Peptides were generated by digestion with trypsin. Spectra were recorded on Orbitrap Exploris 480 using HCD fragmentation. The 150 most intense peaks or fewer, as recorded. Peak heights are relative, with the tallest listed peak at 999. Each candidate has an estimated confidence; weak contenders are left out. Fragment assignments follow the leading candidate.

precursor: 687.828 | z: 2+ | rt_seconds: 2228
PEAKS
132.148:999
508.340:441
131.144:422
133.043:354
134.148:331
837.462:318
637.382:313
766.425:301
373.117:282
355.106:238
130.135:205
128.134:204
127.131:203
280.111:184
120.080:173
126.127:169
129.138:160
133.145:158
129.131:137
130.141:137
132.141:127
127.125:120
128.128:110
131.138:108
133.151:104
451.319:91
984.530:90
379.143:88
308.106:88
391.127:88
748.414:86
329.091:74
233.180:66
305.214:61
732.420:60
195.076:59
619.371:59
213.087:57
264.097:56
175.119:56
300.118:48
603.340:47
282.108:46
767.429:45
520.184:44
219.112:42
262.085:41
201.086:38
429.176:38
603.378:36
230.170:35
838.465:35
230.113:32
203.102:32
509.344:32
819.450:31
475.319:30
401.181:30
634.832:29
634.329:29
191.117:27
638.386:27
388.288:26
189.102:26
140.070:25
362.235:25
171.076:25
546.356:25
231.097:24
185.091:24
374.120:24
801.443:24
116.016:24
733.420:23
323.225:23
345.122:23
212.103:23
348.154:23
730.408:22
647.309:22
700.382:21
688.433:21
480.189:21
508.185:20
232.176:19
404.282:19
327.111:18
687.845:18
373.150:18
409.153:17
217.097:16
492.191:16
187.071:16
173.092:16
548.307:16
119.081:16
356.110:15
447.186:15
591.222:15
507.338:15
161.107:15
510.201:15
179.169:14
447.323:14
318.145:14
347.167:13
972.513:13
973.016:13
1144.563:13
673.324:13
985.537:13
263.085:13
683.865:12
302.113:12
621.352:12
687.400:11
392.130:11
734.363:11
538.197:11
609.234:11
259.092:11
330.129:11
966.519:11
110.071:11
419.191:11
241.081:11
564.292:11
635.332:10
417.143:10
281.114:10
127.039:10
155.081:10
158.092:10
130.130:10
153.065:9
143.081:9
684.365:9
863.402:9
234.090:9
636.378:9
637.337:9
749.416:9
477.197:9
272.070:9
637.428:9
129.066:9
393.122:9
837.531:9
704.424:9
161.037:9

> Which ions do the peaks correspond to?
- y1, 451.32
- y2, 508.34
- y3, 637.38
- y4, 766.43
- y5, 837.46
- y6, 984.53
- y7, 1144.56
- b2, 231.10
- b3, 391.13
- b4, 538.20
- b5, 609.23
- y3-18, 619.37
- y4-18, 748.41
- y5-18, 819.45
- y6-18, 966.52
- b2-18, 213.09
- b3-18, 373.12
- b4-18, 520.18
- b5-18, 591.22
- a2, 203.10
- a4, 510.20
- internal-AE-28, 173.09
- internal-EG, 187.07
- internal-FA-28, 191.12
- internal-AE, 201.09
- internal-FA, 219.11
- internal-TC(+57.02)-28, 234.09
- internal-EE-18, 241.08
- internal-EE, 259.09
- internal-TC(+57.02), 262.09
- internal-C(+57.02)F-28, 280.11
- internal-C(+57.02)F, 308.11
- internal-AEE, 330.13
- internal-FAE, 348.15
- internal-C(+57.02)FA, 379.14
- internal-TC(+57.02)F, 409.15
- internal-FAEE, 477.20
- internal-TC(+57.02)FA, 480.19
- internal-C(+57.02)FAE, 508.19
- imm. F, 120.08
- imm. C(cam), 133.04
- cleaved tag, 305.21
- tag reporter, 126.13
- tag reporter, 127.13
- tag reporter, 127.13
- tag reporter, 128.13
- tag reporter, 128.13
- tag reporter, 129.13
- tag reporter, 129.14
- tag reporter, 130.13
- tag reporter, 130.14
- tag reporter, 130.14
- tag reporter, 131.14
- tag reporter, 131.14
- tag reporter, 132.14
- tag reporter, 132.15
- tag reporter, 133.15
- tag reporter, 133.15
- tag reporter, 134.15
- internal-C(+57.02)F-28 isotope, 281.11
- b3-18 isotope, 374.12
- b3 isotope, 392.13
- y2 isotope, 509.34
- y3 isotope, 638.39
- y4-18 isotope, 749.42
- y4 isotope, 767.43
- y5 isotope, 838.47
- y6 isotope, 985.54

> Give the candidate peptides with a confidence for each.
ETC(+57.02)FAEEGK(+304.21) - confident, 99%

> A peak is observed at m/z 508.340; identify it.
m/z 508.340 is labelled y2, which refers to the last 2 residues (GK), charge 1+.